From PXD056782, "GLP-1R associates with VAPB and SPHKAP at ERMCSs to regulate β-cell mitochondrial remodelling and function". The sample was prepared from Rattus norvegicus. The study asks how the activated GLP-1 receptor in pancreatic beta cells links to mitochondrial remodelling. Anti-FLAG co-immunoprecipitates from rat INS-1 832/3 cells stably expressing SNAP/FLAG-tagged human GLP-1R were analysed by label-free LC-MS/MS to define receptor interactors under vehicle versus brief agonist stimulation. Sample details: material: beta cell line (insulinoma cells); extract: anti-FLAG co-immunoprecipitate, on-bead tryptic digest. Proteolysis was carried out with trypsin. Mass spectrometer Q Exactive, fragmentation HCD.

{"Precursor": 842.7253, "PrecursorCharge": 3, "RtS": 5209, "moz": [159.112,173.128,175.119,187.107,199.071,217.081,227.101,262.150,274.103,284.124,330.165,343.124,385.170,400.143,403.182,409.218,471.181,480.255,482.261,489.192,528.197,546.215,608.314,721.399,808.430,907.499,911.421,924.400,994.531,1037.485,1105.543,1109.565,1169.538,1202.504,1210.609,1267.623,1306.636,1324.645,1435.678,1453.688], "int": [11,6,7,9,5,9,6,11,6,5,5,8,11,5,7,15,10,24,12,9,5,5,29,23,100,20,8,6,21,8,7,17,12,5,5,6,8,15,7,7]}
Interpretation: GDTSGAGPETSLEGGTDSVSLQAFSR - confident
Chemical formula: C103H164N30O44
Theoretical neutral mass: 2525.1518 Da
Precursor error: +0.9 ppm
Backbone bonds with an ion: 17 of 25
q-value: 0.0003
Taxon: Rattus norvegicus
Observed mass: 2525.154 Da
Fragment assignments:
159.11  internal SV-CO
175.12  y_1+
187.11  internal SV
199.07  internal DT-H2O
217.08  internal DT
227.10  internal PE
262.15  y_2+
274.10  b_3+
284.12  internal GPE
330.17  internal SLE
343.12  b_4-H2O+
385.17  internal GPET
400.14  b_5-H2O+
403.18  internal TDSV
409.22  y_3+
471.18  b_6-H2O+
480.26  y_4+
489.19  b_6+
546.22  b_7+
608.31  y_5+
721.40  y_6+
808.43  y_7+
907.50  y_8+
994.53  y_9+
1109.57  y_10+
1202.50  b_13+
1210.61  y_11+
1267.62  y_12+
1306.64  y_13-H2O+
1324.65  y_13+
1435.68  y_14-H2O+
1453.69  y_14+